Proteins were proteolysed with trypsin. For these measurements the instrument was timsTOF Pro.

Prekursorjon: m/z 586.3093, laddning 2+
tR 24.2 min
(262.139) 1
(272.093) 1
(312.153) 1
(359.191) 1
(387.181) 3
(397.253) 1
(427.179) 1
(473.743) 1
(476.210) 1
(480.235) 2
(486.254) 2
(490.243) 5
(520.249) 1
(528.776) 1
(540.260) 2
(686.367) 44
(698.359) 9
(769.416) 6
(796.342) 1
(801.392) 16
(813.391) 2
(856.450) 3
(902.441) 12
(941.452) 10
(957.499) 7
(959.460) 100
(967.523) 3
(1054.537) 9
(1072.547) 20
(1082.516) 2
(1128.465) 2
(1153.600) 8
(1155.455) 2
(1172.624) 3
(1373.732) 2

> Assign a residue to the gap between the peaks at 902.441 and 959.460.
Delta = 57.019; match: glycine (G) (residue mass 57.021).

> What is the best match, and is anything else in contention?
VLGTDPVDIDK [99%]

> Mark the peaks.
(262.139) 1 [y2]
(272.093) 1 [?]
(312.153) 1 [int(DPV)]
(359.191) 1 [?]
(387.181) 3 [?]
(397.253) 1 [?]
(427.179) 1 [int(DPVD)]
(473.743) 1 [?]
(476.210) 1 [?]
(480.235) 2 [y9^2]
(486.254) 2 [b5]
(490.243) 5 [y4]
(520.249) 1 [?]
(528.776) 1 [?]
(540.260) 2 [int(PVDID)]
(686.367) 44 [y6]
(698.359) 9 [?]
(769.416) 6 [?]
(796.342) 1 [?]
(801.392) 16 [y7]
(813.391) 2 [?]
(856.450) 3 [?]
(902.441) 12 [y8]
(941.452) 10 [y9-H2O]
(957.499) 7 [?]
(959.460) 100 [y9]
(967.523) 3 [?]
(1054.537) 9 [y10-H2O]
(1072.547) 20 [y10]
(1082.516) 2 [?]
(1128.465) 2 [?]
(1153.600) 8 [?]
(1155.455) 2 [?]
(1172.624) 3 [?]
(1373.732) 2 [?]

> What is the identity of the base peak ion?
At m/z 959.460 the ion is y9, which denotes the last 9 residues (GTDPVDIDK), charge 1+.

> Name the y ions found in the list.
y2, y4, y6, y7, y8, y9 and y10.

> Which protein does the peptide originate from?
Carbamoyl phosphate synthase arginine-specific large chain, mitochondrial (PDIGIT_LOCUS4628, A0A9W4U9L6), residues 738 to 748.